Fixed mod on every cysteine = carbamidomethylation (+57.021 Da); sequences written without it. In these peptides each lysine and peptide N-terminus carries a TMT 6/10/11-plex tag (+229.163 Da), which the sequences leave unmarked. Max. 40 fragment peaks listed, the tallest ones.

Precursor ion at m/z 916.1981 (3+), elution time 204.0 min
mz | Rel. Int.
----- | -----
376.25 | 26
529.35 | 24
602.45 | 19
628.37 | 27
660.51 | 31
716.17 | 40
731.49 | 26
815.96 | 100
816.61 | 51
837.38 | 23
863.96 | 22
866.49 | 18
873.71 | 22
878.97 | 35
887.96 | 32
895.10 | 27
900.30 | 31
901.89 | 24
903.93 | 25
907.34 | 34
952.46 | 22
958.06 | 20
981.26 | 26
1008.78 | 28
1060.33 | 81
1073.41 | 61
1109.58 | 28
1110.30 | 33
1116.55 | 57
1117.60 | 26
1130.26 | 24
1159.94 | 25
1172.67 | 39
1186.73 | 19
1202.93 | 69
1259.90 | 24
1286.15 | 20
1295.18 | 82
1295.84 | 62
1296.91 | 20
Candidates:
1. LWVGTGASDAEKTGALELLK [confident, 99%]
Modifications: only the fixed ones
Elemental formula: C116[13C]12H211N26[15N]3O36
Error: -5.8 ppm
Matched intensity: 55%
Backbone bonds with an ion: 12 of 19
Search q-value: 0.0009
Termini: one end was not made by the enzyme
Ion assignments:
376.25	y1
602.45	y3
731.49	y4
716.17	y9^2+
815.96	y11^2+
873.71	y12^2+
981.26	y15^2+
1060.33	y17^2+
1109.58	y18^2+
1202.93	y19^2+
529.35	b2
628.37	b3
1116.55	b9
837.38	b12^2+
887.96	b13^2+
1008.78	b16^2+
1073.41	b17^2+
878.97	b13-H2O^2+
952.46	y14^2+ or b15^2+
1117.60	b9 isotope

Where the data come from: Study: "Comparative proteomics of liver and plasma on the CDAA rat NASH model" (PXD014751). Species sampled: Rattus norvegicus. Liver homogenised, or plasma depleted of six abundant proteins; SDS denaturation, TCEP/iodoacetamide, acetone precipitation, trypsin/LysC digest, TMT labelling, high-pH reversed-phase fractionation into 8 fractions; nanoLC C18 75 cm, Orbitrap Fusion Lumos SPS-MS3. Experimental condition: strain: Han Wistar (RjHan:WI); time: 12 weeks on diet; diet: CDAA and CSAA animals mixed in one TMT plex. The enzyme used for digestion was trypsin. How were the spectra acquired? On Orbitrap Fusion Lumos, using CID. Fragment tolerance: 0.5 m/z.